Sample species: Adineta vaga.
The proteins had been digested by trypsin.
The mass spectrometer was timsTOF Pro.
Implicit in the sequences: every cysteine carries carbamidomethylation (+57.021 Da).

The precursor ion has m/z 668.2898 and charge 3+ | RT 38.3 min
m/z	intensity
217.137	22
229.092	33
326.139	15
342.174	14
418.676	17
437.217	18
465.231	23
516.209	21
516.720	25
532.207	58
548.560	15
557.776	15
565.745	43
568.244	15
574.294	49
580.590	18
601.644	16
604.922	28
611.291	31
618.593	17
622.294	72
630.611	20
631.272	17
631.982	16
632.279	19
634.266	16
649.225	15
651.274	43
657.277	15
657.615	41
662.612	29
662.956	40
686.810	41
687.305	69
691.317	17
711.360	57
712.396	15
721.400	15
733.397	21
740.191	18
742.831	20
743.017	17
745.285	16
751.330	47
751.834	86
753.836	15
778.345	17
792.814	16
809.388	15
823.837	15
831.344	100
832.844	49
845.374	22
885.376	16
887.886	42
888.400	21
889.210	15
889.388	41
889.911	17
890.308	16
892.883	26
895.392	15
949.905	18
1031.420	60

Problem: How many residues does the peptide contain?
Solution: The peptide is 16 residues long.

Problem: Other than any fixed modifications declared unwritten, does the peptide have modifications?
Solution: The answer is no.

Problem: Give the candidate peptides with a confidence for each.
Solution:
1. NNLCEEIVCCHGDQVR, very strong, 99%

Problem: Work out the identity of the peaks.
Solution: 574.29 (y5); 711.36 (y6 +H); 1031.42 (y8 +CC); 516.21 (y8++); 565.75 (y9++ +V); 622.29 (y10++ +I); 686.81 (y11++ +E); 751.33 (y12++ +E); 831.34 (y13++ +C); 887.89 (y14++ +L); 229.09 (b2 +NN); 342.17 (b3 +L); 662.61 (prec-NH3+++); 532.21 (internal LCEE)

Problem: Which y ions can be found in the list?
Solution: y5, y6, y8, y9, y10, y11, y12, y13 and y14.

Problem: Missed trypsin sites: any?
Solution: The peptide contains none.

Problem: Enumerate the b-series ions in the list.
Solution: b2 and b3.